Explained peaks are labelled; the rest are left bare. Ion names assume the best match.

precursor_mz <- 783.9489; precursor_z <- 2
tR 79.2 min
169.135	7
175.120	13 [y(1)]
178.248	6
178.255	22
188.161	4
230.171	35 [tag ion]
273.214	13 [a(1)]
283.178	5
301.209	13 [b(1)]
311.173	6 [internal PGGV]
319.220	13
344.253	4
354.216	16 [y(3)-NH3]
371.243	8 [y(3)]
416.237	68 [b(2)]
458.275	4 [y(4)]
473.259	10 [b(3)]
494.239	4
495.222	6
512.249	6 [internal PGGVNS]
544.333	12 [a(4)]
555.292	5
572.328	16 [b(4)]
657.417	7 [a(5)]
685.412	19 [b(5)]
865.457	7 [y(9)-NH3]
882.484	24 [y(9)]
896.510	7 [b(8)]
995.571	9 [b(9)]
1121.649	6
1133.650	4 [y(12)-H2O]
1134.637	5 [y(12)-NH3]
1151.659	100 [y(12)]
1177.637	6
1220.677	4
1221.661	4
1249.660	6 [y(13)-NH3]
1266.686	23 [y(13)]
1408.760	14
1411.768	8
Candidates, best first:
1. [TMT6plex]-AN[Deamidated]GVLPGGVNSPVR 0.99
Modified residues: a TMT 6/10/11-plex tag on the N-terminus and deamidation on N2; Chemical formula: C65[13C]4H116N19[15N]O21; Error: +6.6 ppm; Explained intensity: 79%; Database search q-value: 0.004; Protein match: Glutamate-1-semialdehyde 2,1-aminomutase (hemL, B8G2L6); Protein positions: 15-28; Measured neutral mass: 1565.883 Da; Order taken from the database: P6-G8, P12-V13

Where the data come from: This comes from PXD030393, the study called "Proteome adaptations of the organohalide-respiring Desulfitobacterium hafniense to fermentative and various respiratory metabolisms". Organism of origin: Desulfitobacterium hafniense DCB-2. Cell pellets sonicated, SDS-solubilised, FASP digestion with Lys-C/trypsin, TMT10plex labelling, pooled, OFF-Gel fractionation into 12 fractions; nano RP C18 LC on Orbitrap Fusion Lumos, top-speed DDA with HCD. The sample: strain: DCB-2; material: cells; extract: OFF-Gel peptide fraction; fraction: 11. The protease used was trypsin. MS2 spectra: HCD, acquired on Orbitrap Fusion Lumos.